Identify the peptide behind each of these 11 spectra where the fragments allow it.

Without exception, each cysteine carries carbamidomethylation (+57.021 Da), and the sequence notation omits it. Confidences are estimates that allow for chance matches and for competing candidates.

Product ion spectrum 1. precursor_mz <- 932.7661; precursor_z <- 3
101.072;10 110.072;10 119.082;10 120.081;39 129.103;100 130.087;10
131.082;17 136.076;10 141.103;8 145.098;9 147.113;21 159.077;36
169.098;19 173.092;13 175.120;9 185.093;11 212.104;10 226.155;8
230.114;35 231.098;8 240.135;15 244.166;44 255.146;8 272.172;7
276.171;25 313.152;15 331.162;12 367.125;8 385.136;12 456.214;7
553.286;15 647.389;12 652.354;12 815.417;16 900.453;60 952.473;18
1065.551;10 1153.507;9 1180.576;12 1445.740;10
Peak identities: 101.072 -> immonium Q, 110.072 -> immonium H, 120.081 -> immonium F, 129.103 -> y1-H2O, 130.087 -> y1-NH3, 131.082 -> a2, 136.076 -> immonium Y, 141.103 -> internal AP-CO, 145.098 -> internal AT-CO, 147.113 -> y1, 159.077 -> b2, 169.098 -> internal AP, 173.092 -> internal AT, 212.104 -> b3-H2O, 230.114 -> b3, 231.098 -> internal TE, 240.135 -> internal APA, 313.152 -> b4-H2O, 331.162 -> b4, 553.286 -> y4, 652.354 -> y5, 815.417 -> y6, 952.473 -> y7, 1065.551 -> y8, 1153.507 -> b13-H2O, 1180.576 -> y9
Sequences that fit:
- SAATQGDTEAPAATDEVDLHYVCFVK picked at isotope +1 (90%)
Protein match: Ubiquitin carboxyl-terminal hydrolase (NCU06372, V5IMH7)
Location: 167-192
Neutral mass: 2795.276 Da (M+1 peak)

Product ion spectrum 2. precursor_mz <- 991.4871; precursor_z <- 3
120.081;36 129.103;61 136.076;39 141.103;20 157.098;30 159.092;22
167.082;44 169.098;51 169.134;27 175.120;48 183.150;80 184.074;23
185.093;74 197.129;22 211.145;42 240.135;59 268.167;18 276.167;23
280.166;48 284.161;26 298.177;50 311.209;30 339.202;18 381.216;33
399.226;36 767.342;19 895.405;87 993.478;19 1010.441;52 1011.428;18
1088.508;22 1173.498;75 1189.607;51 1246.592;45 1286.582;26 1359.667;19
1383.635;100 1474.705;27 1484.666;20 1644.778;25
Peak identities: 136.076 -> immonium Y, 157.098 -> internal SP-CO, 159.092 -> immonium W, 167.082 -> internal SP-H2O, 169.134 -> internal PV-CO, 175.120 -> y1, 185.093 -> internal SP, 197.129 -> internal PV, 211.145 -> b2-NH3, 280.166 -> internal PSI-H2O, 284.161 -> internal VSP, 298.177 -> internal PSI, 311.209 -> b3-H2O, 381.216 -> internal SPVP, 399.226 -> internal PSIT, 767.342 -> y5, 895.405 -> y7, 993.478 -> b9, 1010.441 -> y8, 1173.498 -> y9, 1189.607 -> b11, 1286.582 -> y10, 1383.635 -> y11, 1484.666 -> y12
Sequences that fit:
- VKTYADEVSPVPSITPLYDGANWYER picked at isotope +2 (90%)
Protein match: NADH-ubiquinone oxidoreductase 30.4 kDa subunit, mitochondrial (nuo-31, P23710)
Location: 157-182
Neutral mass: 2971.439 Da (M+2 peak)

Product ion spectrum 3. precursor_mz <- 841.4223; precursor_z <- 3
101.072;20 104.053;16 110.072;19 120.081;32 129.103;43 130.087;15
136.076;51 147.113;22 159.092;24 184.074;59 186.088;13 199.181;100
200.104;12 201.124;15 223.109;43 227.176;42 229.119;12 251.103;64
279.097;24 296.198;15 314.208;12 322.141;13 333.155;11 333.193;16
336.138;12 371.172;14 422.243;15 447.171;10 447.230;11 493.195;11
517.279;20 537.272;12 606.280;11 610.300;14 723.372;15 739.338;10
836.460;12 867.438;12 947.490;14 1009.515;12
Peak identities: 101.072 -> immonium Q, 104.053 -> immonium M, 120.081 -> immonium F, 129.103 -> y1-H2O, 130.087 -> y1-NH3, 136.076 -> immonium Y, 147.113 -> y1, 159.092 -> immonium W, 186.088 -> internal QG, 199.181 -> a2, 200.104 -> internal AQ, 201.124 -> internal IS, 223.109 -> internal SY-CO, 227.176 -> b2, 251.103 -> internal SY, 296.198 -> b3-H2O, 314.208 -> b3, 322.141 -> internal SYA, 333.155 -> internal QGF, 333.193 -> y2, 336.138 -> internal GFM, 610.300 -> y4, 739.338 -> y5, 867.438 -> y6, 1009.515 -> y8
Sequences that fit:
- IISYAQGFMLMQEAAKEYNWK picked at isotope +1 (85%)
Protein match: 6-phosphogluconate dehydrogenase, decarboxylating (ppm-2, Q7SFZ4)
Location: 334-354
Neutral mass: 2521.245 Da (M+1 peak)

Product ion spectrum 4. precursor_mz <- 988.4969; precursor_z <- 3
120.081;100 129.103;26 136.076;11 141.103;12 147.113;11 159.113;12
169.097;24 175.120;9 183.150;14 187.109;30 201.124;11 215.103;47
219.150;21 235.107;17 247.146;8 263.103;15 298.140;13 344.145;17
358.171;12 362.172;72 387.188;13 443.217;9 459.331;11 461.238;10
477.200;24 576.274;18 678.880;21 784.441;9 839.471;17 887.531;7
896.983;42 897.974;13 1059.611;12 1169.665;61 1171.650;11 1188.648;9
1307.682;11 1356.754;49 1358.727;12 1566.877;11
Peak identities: 120.081 -> immonium F, 129.103 -> y1-H2O, 136.076 -> immonium Y, 141.103 -> internal PA-CO, 147.113 -> y1, 169.097 -> internal PA, 187.109 -> a2, 215.103 -> b2, 219.150 -> internal FV-CO, 235.107 -> internal YA, 247.146 -> internal FV, 263.103 -> internal DF, 298.140 -> internal PAE, 344.145 -> internal DVE, 362.172 -> b3, 443.217 -> internal VDVE, 459.331 -> y4, 461.238 -> b4, 477.200 -> internal DFVD, 576.274 -> b5, 678.880 -> y13++, 839.471 -> y16-NH3++, 887.531 -> y8, 896.983 -> y17-NH3++, 1059.611 -> y10, 1171.650 -> y11-NH3, 1188.648 -> y11, 1356.754 -> y13, 1566.877 -> y15
Sequences that fit:
- VDFVDVEYADDQPLPAETASQNVALKK picked at isotope +1 (90%)
Protein match: glutamine--fructose-6-phosphate transaminase (isomerizing) (gfa1, Q7S0B7)
Location: 209-235
Neutral mass: 2962.469 Da (M+1 peak)

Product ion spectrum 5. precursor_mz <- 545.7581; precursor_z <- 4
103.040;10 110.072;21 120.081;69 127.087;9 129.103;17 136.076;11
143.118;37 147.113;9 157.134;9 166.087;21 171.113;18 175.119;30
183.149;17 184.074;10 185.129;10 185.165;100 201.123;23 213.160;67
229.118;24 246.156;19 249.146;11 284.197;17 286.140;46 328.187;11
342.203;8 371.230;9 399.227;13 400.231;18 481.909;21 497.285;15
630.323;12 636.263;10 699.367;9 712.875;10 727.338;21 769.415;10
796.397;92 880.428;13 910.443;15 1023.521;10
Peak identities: 110.072 -> immonium H, 120.081 -> immonium F, 136.076 -> immonium Y, 175.119 -> y1, 249.146 -> y5++, 400.231 -> y4, 497.285 -> y5, 636.263 -> b11++
Sequences that fit:
- YRS(+79.97)PTFSHSGAPLSNPPAGR picked at isotope +1 (30%)
- YRSPTFSHS(+79.97)GAPLSNPPAGR picked at isotope +1 (10%)
- YRSPTFS(+79.97)HSGAPLSNPPAGR picked at isotope +1 (10%)
- YRSPT(+79.97)FSHSGAPLSNPPAGR picked at isotope +1 (5%)
Neutral mass: 2179.003 Da (M+1 peak)

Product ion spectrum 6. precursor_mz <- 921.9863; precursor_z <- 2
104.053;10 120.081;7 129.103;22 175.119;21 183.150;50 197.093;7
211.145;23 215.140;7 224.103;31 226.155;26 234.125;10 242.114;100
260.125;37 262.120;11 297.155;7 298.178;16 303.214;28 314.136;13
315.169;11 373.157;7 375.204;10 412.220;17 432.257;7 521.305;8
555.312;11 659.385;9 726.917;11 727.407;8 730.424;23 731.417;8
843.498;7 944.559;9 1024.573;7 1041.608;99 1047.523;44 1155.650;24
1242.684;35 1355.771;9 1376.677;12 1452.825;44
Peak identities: 104.053 -> immonium M, 175.119 -> y1, 183.150 -> internal PI-CO, 211.145 -> internal PI, 215.140 -> internal TL, 242.114 -> b3-H2O, 260.125 -> b3, 297.155 -> internal ISN-H2O, 298.178 -> internal PIS, 303.214 -> y2, 315.169 -> internal ISN, 373.157 -> b4-H2O, 412.220 -> internal PISN, 432.257 -> y3, 521.305 -> y9++, 659.385 -> y5, 726.917 -> y13++, 730.424 -> y6, 843.498 -> y7, 944.559 -> y8, 1024.573 -> y9-NH3, 1041.608 -> y9, 1155.650 -> y10, 1242.684 -> y11, 1355.771 -> y12, 1452.825 -> y13
Sequences that fit:
- ASTMPISNPTLANIEKR (99%)
Protein match: Cytochrome c oxidase subunit 5, mitochondrial (cya-4, P06810)
Location: 28-44
Neutral mass: 1841.958 Da

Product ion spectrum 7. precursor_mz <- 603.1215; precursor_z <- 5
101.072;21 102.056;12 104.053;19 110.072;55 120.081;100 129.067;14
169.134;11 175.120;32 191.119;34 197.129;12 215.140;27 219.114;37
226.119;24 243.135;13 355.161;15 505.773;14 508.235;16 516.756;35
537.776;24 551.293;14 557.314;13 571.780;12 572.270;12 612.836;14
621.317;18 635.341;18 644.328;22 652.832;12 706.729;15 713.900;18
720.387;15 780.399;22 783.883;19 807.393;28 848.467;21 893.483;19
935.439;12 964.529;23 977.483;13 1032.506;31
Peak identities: 101.072 -> immonium Q, 102.056 -> a1, 110.072 -> immonium H, 120.081 -> immonium F, 169.134 -> internal PV-CO, 175.120 -> y1, 191.119 -> internal AF-CO, 197.129 -> internal PV, 219.114 -> internal AF, 226.119 -> b4++, 355.161 -> internal EQP, 516.756 -> y8++, 572.270 -> y9-NH3++, 612.836 -> b11-H2O++, 644.328 -> y5, 713.900 -> b13++, 807.393 -> y6, 1032.506 -> y8
Sequences that fit:
- EAIHLADKHNLIAPVVEQPQYNAFHR picked at isotope +1 (90%)
Protein match: Voltage-gated potassium channel beta-2 subunit (NCU02887, Q7SHL7)
Location: 225-250
Neutral mass: 3010.571 Da (M+1 peak)

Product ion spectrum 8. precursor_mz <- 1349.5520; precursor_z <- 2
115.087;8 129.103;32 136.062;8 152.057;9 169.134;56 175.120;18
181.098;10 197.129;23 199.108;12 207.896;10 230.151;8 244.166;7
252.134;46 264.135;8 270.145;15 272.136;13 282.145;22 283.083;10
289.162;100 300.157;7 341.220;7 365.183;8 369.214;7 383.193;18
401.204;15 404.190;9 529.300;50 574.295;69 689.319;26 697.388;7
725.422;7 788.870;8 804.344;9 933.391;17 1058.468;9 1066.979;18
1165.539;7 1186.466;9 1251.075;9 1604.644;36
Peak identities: 169.134 -> internal PV-CO, 175.120 -> y1, 181.098 -> internal TP-H2O, 197.129 -> internal PV, 199.108 -> internal TP, 230.151 -> internal TK, 252.134 -> b3-H2O, 270.145 -> b3, 272.136 -> y2-NH3, 282.145 -> internal PTT-H2O, 289.162 -> y2, 300.157 -> internal PTT, 341.220 -> a4, 369.214 -> b4, 401.204 -> internal PTTT, 404.190 -> y3, 529.300 -> internal PTTTK, 574.295 -> y5, 689.319 -> y6, 804.344 -> y7, 933.391 -> y8
Sequences that fit:
- ATPVPTTTKPASYS(+79.97)S(+79.97)DEDDGIDNR picked at isotope +1 (10%)
- ATPVPTTTKPAS(+79.97)YSS(+79.97)DEDDGIDNR picked at isotope +1 (10%)
- ATPVPTTTKPASY(+79.97)S(+79.97)SDEDDGIDNR picked at isotope +1 (5%)
- ATPVPTTTKPASY(+79.97)SS(+79.97)DEDDGIDNR picked at isotope +1 (5%)
Neutral mass: 2697.089 Da (M+1 peak)

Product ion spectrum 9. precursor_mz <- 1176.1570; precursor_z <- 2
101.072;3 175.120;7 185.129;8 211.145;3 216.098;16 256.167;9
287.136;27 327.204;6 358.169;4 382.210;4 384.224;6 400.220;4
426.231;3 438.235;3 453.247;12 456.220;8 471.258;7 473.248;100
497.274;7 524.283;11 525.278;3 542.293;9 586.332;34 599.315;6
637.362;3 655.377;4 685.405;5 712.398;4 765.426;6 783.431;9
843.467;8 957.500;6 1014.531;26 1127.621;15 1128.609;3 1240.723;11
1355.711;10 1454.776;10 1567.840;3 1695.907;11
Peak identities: 101.072 -> immonium Q, 175.120 -> y1, 185.129 -> internal AL, 211.145 -> internal LP, 216.098 -> b2, 256.167 -> internal ALA, 287.136 -> b3, 327.204 -> internal ALAA, 382.210 -> b4-H2O, 384.224 -> internal QALA, 400.220 -> b4, 453.247 -> b5-H2O, 456.220 -> y4-NH3, 471.258 -> b5, 473.248 -> y4, 524.283 -> b6-H2O, 542.293 -> b6, 586.332 -> y5, 637.362 -> b7-H2O, 655.377 -> b7, 685.405 -> y6, 712.398 -> b8, 765.426 -> b9-H2O, 783.431 -> b9, 843.467 -> y8, 957.500 -> y9, 1014.531 -> y10, 1127.621 -> y11, 1240.723 -> y12, 1355.711 -> y13, 1454.776 -> y14, 1695.907 -> y17
Sequences that fit:
- SQALAALGALVDLLGNGTVLPSNR picked at isotope +1 (99%)
Protein match: CCAAT-box-binding transcription factor (NCU09894, Q7S205)
Location: 376-399
Neutral mass: 2350.299 Da (M+1 peak)

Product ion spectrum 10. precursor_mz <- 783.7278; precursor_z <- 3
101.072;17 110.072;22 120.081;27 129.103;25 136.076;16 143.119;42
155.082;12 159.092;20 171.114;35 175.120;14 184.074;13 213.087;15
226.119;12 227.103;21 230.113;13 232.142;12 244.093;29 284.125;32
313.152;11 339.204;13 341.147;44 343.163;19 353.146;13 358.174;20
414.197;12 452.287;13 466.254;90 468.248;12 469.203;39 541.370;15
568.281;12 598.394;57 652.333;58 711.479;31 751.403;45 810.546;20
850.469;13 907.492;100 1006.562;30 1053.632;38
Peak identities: 101.072 -> immonium Q, 110.072 -> immonium H, 120.081 -> immonium F, 159.092 -> immonium W, 175.120 -> y1, 232.142 -> y2, 284.125 -> internal GPE, 341.147 -> internal PDQ, 466.254 -> y4, 469.203 -> internal PDQQ, 652.333 -> y5, 751.403 -> y6, 850.469 -> y7, 907.492 -> y8, 1006.562 -> y9
Sequences that fit:
- FGPEGSVSIPDQQVGVVWPHGR picked at isotope +1 (65%)
- FGPEGSVSIPDQQ(+0.98)VGVVWPHGR (10%)
- FGPEGSVSIPDQ(+0.98)QVGVVWPHGR (10%)
Protein match: WD repeat containing protein 2 (NCU03944, Q7RZB7)
Location: 272-293
Neutral mass: 2348.162 Da (M+1 peak)

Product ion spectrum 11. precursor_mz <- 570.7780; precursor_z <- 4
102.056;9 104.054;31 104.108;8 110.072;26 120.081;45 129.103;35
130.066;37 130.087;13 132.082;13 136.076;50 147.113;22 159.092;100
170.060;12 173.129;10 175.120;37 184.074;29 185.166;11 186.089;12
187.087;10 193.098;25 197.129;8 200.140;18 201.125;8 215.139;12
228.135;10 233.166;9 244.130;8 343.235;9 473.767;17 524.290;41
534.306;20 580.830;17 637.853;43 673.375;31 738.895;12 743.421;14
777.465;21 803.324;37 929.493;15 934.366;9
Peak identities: 102.056 -> immonium E, 104.054 -> immonium M, 159.092 -> immonium W, 175.120 -> y1, 186.089 -> internal AN, 187.087 -> b3++, 197.129 -> internal IT-H2O, 200.140 -> internal NI-CO, 215.139 -> internal IT, 228.135 -> internal NI, 244.130 -> b2, 473.767 -> y7++, 524.290 -> y8++, 580.830 -> y9++, 637.853 -> y10++, 673.375 -> y11++, 738.895 -> y12++, 743.421 -> y6-NH3, 803.324 -> b6, 929.493 -> y7-NH3, 934.366 -> b7
Sequences that fit:
- KDEEWDMANITWTLTNRR picked at isotope +1 (99%)
Protein match: 1,4-alpha-glucan-branching enzyme (NCU05429, V5IQZ6)
Location: 453-470
Neutral mass: 2279.083 Da (M+1 peak)

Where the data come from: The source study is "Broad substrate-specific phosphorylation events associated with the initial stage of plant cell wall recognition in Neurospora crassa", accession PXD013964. Sample source (organism): Neurospora crassa. The proteins underwent trypsin digestion. For these measurements the instrument was Q Exactive.